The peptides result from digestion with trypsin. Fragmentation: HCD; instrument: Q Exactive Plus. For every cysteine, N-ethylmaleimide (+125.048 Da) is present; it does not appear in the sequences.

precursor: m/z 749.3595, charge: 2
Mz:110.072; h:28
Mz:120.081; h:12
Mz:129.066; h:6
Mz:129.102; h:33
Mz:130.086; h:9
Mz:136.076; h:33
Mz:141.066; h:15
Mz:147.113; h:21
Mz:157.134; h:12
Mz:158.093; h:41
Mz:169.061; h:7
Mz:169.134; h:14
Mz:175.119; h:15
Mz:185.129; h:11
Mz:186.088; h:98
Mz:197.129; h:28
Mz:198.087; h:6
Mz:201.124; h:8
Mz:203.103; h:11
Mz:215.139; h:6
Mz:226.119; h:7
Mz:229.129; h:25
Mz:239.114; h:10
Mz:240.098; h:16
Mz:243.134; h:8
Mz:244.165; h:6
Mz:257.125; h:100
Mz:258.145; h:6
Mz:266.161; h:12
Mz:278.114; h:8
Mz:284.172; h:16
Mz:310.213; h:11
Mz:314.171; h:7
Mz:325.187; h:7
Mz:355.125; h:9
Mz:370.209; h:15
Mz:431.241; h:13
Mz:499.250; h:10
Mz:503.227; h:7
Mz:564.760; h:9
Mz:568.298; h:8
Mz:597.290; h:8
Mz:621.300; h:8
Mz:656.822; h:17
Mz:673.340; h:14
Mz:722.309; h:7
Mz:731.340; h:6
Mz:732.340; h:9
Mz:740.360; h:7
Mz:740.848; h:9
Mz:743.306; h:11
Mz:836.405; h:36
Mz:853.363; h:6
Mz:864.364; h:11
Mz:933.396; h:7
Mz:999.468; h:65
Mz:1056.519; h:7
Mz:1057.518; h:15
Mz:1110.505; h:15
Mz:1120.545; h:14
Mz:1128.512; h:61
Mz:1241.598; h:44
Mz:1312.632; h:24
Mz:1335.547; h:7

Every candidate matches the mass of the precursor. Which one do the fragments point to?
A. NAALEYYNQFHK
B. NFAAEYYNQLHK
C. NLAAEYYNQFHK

Choose A, NAALEYYNQFHK.

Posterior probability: 99%
Matched peaks: b(3) 257.125; b(2) 186.088; y(7) 999.468; y(8) 1128.512; y(9) 1241.598; a(2) 158.093; y(6) 836.405; y(1)-H2O 129.102; imm Y 136.076; imm H 110.072; a(3) 229.129; y(10) 1312.632; y(1) 147.113; y(10)^2 656.822; y(2) 284.172; b(3)-NH3 240.098; y(8)-H2O 1110.505; b(4) 370.209; y(5) 673.340; y(3) 431.241; y(2)-H2O 266.161; imm F 120.081; int. AL-CO 157.134; int. AL 185.129; b(3)-H2O 239.114; b(5) 499.250; p-NH3^2 740.848; y(1)-NH3 130.086; y(8)^2 564.760; int. LE 243.134; int. YN 278.114; y(9)^2 621.300; p-H2O^2 740.360; int. ALE 314.171; b(2)-NH3 169.061; int. LE-CO 215.139